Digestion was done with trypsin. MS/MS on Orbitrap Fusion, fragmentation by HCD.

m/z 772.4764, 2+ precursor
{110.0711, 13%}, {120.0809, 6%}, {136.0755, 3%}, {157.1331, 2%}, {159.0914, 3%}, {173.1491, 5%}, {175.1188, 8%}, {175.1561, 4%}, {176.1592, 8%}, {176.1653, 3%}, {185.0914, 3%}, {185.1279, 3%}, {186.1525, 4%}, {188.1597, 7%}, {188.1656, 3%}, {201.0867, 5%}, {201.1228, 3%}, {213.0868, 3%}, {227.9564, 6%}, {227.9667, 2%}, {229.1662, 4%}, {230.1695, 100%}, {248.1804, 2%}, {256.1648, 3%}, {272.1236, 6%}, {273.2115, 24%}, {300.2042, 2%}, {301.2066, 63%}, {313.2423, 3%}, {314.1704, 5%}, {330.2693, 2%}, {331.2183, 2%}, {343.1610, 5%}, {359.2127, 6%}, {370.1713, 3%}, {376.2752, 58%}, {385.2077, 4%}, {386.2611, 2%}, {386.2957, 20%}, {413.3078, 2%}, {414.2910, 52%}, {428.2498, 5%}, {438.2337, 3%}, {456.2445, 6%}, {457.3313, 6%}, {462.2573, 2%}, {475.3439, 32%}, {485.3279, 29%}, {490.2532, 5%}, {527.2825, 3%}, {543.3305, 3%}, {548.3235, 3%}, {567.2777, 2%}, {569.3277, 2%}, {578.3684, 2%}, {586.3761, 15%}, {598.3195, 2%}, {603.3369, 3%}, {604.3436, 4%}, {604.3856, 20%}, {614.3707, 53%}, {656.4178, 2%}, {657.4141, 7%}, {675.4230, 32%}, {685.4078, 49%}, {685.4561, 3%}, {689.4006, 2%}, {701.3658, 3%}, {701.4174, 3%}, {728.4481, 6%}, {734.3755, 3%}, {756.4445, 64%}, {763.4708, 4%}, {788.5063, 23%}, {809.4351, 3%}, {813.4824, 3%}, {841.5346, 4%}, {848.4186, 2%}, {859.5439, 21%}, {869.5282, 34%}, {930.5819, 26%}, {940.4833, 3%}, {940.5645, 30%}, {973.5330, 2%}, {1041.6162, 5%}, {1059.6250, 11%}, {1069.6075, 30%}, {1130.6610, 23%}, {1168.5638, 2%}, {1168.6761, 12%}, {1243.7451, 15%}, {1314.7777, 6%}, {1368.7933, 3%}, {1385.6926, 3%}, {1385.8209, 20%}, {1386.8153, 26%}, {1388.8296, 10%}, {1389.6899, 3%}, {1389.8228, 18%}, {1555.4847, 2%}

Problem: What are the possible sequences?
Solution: [TMT6plex]-AIAEAALAEVK[TMT6plex] (0.99)

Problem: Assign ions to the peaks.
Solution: y1 at 376.2752; y2 at 475.3439; y3 at 604.3856; y4 at 675.4230; y5 at 788.5063; y6 at 859.5439; y7 at 930.5819; y8 at 1059.6250; y9 at 1130.6610; y10 at 1243.7451; b1 at 301.2066; b2 at 414.2910; b3 at 485.3279; b4 at 614.3707; b5 at 685.4078; b6 at 756.4445; b7 at 869.5282; b8 at 940.5645; b9 at 1069.6075; b10 at 1168.6761; y3-H2O at 586.3761; y4-H2O at 657.4141; y6-H2O at 841.5346; y8-H2O at 1041.6162; a1 at 273.2115; a2 at 386.2957; a3 at 457.3313; a6 at 728.4481; precursor-H2O++ at 763.4708; int(IA-CO) at 157.1331; int(IA) at 185.1279; int(AE) at 201.0867; int(AAL) at 256.1648; int(AEA) at 272.1236; int(IAE) at 314.1704; int(AEAA) at 343.1610; int(IAEA) at 385.2077; cleaved tag at 230.1695

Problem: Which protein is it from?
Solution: Protein disulfide-isomerase A6 homolog (CaBP1, Q9V438), residues 122 to 132.

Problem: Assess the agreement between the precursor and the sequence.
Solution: A theoretical m/z of 772.4766 puts the error at -0.3 ppm.